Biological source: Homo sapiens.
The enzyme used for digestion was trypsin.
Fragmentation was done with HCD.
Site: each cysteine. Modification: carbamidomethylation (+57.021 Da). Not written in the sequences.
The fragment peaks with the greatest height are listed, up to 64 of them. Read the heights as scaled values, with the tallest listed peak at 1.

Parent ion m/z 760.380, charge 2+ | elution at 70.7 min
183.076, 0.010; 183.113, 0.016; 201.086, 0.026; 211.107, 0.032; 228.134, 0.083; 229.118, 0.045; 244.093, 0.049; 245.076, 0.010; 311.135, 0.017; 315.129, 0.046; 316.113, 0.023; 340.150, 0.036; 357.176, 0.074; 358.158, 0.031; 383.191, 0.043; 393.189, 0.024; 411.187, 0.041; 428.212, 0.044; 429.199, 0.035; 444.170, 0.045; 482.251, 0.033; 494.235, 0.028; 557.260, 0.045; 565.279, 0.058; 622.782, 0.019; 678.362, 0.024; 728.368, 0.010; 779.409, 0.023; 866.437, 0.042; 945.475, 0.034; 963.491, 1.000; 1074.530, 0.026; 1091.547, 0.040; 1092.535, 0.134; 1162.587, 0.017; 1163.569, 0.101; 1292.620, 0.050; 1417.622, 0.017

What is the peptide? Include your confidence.
LNEAQ(deam)PSTIATSMR, probability 98%

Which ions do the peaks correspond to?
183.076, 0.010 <internal EA-H2O>; 183.113, 0.016 <n/a>; 201.086, 0.026 <internal EA>; 211.107, 0.032 <b2-NH3>; 228.134, 0.083 <b2>; 229.118, 0.045 <n/a>; 244.093, 0.049 <internal NE>; 245.076, 0.010 <n/a>; 311.135, 0.017 <n/a>; 315.129, 0.046 <internal NEA>; 316.113, 0.023 <n/a>; 340.150, 0.036 <b3-NH3>; 357.176, 0.074 <b3>; 358.158, 0.031 <n/a>; 383.191, 0.043 <n/a>; 393.189, 0.024 <y3>; 411.187, 0.041 <b4-NH3>; 428.212, 0.044 <b4>; 429.199, 0.035 <n/a>; 444.170, 0.045 <internal NEAQ(deam)>; 482.251, 0.033 <y9^2>; 494.235, 0.028 <y4>; 557.260, 0.045 <b5>; 565.279, 0.058 <y5>; 622.782, 0.019 <n/a>; 678.362, 0.024 <y6>; 728.368, 0.010 <n/a>; 779.409, 0.023 <y7>; 866.437, 0.042 <y8>; 945.475, 0.034 <y9-H2O>; 963.491, 1.000 <y9>; 1074.530, 0.026 <y10-H2O>; 1091.547, 0.040 <n/a>; 1092.535, 0.134 <y10>; 1162.587, 0.017 <n/a>; 1163.569, 0.101 <y11>; 1292.620, 0.050 <y12>; 1417.622, 0.017 <n/a>

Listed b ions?
b2, b3, b4 and b5.

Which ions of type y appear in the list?
y3, y4, y5, y6, y7, y8, y9, y10, y11 and y12.